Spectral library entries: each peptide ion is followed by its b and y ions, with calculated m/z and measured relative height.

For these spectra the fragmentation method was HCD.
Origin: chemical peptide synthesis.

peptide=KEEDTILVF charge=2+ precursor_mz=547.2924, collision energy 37
166.086/93 y1
258.145/9 b2
265.155/30 y2
387.187/8 b3
502.214/20 b4
603.262/34 b5
716.346/100 b6
829.430/56 b7
928.499/5 b8

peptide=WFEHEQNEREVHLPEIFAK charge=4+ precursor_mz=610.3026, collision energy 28
147.113/20 y1
218.150/10 y2
352.703/73 y6++
365.218/10 y3
409.245/3 y7++
478.302/10 y4
527.308/3 y9++
541.243/33 b12+++
578.938/7 b13+++
654.303/17 b15+++
659.338/27 y16+++
693.297/3 b10++
702.352/27 y17+++
704.398/100 y6
741.020/3 b17+++
742.831/23 b11++
751.375/30 y18+++
791.423/3 y13++
811.361/80 b12++
867.903/20 b13++

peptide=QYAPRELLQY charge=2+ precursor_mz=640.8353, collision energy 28
182.081/100 y1
292.129/68 b2
310.140/23 y2
363.166/15 b3
486.269/7 b8++
858.447/12 b7
918.504/43 y7
971.531/80 b8
989.541/40 y8
1099.589/29 b9
1152.605/6 y9

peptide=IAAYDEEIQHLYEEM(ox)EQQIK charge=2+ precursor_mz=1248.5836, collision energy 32
147.113/26 y1
185.128/72 b2
256.166/91 b3
260.197/48 y2
388.255/43 y3
419.229/12 b4
516.314/38 y4
534.256/28 b5
645.357/29 y5
663.298/21 b6
732.345/14 y11++
788.370/10 b13++
792.341/100 b7
796.375/7 y12++
852.891/10 b14++
905.425/36 b8
917.438/9 y14++
921.435/31 y7
926.409/9 b15++
981.959/31 y15++
1033.484/31 b9
1039.473/14 y16++
1050.477/40 y8
1054.959/9 b17++
1118.989/9 b18++
1121.004/16 y17++
1156.523/14 y18++
1170.543/74 b10
1175.531/7 b19++
1192.042/10 y19++
1213.541/66 y9
1283.627/71 b11
1326.625/43 y10
1446.690/53 b12
1463.683/53 y11
1575.733/48 b13
1591.742/31 y12
1704.826/33 y13

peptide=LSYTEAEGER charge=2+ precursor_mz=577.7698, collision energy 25
175.119/6 y1
201.123/48 b2
304.162/2 y2
361.183/23 y3
364.187/6 b3
396.180/4 y7++
465.234/12 b4
477.712/53 y8++
490.226/22 y4
521.228/4 y9++
561.263/59 y5
594.277/5 b5
665.314/2 b6
690.305/68 y6
791.353/100 y7
794.357/2 b7
954.416/83 y8
1041.448/53 y9

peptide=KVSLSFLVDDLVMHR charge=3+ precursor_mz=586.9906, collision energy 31
156.593/3 y2++
175.119/21 y1
222.113/6 y3++
228.171/8 b2
271.647/12 y4++
312.178/25 y2
315.203/2 b3
328.189/14 y5++
385.703/11 y6++
388.239/7 b7++
428.287/5 b4
437.773/4 b8++
443.218/100 y3
492.750/14 y8++
495.287/2 b9++
515.319/9 b5
542.287/71 y4
549.292/8 y9++
552.800/4 b10++
609.342/2 b11++
622.826/5 y10++
655.371/26 y5
662.387/48 b6
666.342/11 y11++
722.884/3 y12++
766.401/22 y13++
770.398/29 y6
775.471/46 b7
815.935/7 y14++
874.540/6 b8
885.425/66 y7
984.493/30 y8
989.567/3 b9
1097.577/8 y9
1104.594/18 b10
1217.678/6 b11
1244.646/3 y10
1316.746/1 b12
1331.678/3 y11

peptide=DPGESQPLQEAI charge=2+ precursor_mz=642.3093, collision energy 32
132.102/44 y1
203.139/38 y2
213.087/9 b2
270.108/8 b3
332.182/5 y3
399.151/22 b4
460.240/6 y4
486.183/7 b5
614.242/100 b6
670.377/8 y6
711.294/18 b7
824.378/52 b8
952.437/27 b9
1081.480/15 b10
1152.517/3 b11

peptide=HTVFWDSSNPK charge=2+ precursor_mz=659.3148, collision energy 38
147.113/25 y1
239.114/80 b2
244.166/100 y2
324.153/2 y6++
338.182/16 b3
358.208/14 y3
445.241/8 y4
485.251/11 b4
532.273/24 y5
647.299/15 y6
671.330/3 b5
786.357/6 b6
833.379/13 y7
873.389/2 b7
980.447/14 y8
1074.464/2 b9
1079.516/10 y9
1180.563/7 y10